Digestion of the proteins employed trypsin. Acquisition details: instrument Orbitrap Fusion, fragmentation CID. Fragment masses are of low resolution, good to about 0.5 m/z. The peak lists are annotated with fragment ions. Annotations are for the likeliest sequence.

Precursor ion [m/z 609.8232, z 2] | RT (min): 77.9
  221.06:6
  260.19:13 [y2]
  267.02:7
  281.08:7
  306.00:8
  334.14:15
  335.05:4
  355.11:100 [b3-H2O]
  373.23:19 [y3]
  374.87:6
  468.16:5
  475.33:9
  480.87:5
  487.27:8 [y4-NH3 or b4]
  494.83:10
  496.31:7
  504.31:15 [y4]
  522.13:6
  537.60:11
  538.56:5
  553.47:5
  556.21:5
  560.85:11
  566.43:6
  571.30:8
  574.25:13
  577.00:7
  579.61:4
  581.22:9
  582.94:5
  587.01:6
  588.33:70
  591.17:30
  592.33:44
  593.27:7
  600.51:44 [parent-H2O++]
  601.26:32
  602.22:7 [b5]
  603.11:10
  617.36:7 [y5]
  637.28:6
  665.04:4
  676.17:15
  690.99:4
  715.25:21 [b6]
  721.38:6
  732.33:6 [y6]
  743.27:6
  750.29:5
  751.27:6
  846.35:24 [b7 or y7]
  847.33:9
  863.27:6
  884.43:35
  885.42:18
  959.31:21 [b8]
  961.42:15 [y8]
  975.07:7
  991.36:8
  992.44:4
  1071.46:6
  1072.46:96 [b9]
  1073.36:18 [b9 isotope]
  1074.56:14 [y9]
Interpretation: [Carbamyl]-TLDNDIMLIK [probable]
PTMs: carbamylation on the N-terminus
Chemical formula: C52H91N13O18S
Calculated monoisotopic mass: 1217.6326 Da
Precursor error: -0.6 ppm
Neutral mass: 1217.632 Da
Order not shown by the fragments: D3-N4